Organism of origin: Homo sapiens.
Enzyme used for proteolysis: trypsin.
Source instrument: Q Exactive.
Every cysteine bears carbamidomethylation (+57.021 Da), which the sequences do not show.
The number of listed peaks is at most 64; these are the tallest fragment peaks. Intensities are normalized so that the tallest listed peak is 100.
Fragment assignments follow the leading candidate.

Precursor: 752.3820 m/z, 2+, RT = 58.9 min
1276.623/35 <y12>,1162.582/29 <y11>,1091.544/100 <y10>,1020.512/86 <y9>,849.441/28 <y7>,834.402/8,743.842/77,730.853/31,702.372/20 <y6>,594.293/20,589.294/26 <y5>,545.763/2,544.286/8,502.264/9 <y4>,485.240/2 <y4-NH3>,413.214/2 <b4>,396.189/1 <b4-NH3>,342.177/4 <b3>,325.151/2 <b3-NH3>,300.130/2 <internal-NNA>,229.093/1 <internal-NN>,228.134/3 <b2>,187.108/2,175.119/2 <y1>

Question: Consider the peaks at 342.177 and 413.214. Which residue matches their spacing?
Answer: A gap of 71.037 fits alanine (A), residue mass 71.037.

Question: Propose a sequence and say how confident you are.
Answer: INNAAGNFISPTER [99%]